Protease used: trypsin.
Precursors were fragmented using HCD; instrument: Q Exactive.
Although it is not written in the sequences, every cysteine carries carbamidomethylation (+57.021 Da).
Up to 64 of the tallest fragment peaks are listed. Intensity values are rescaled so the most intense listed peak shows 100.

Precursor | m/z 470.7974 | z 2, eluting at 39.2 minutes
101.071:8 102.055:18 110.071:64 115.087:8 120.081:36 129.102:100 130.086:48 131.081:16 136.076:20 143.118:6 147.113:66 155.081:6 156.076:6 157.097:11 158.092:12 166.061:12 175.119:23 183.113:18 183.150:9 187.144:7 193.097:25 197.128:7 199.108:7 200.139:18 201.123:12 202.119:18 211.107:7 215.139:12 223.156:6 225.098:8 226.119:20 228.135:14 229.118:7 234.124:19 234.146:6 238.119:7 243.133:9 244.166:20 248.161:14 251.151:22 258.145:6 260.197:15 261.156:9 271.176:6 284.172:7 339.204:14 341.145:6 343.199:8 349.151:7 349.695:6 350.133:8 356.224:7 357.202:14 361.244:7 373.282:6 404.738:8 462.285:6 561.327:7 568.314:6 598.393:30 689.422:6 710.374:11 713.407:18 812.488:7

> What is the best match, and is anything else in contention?
KVDPQLLK
Posterior probability: 98%

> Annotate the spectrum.
129.102  y1-H2O
147.113  y1
130.086  y1-NH3
598.393  y5
260.197  y2
339.204  internal-PQL
101.071  immonium Q
343.199  b3
812.488  y7
462.285  parent-NH3++
341.145  internal-DPQ
568.314  b5
373.282  y3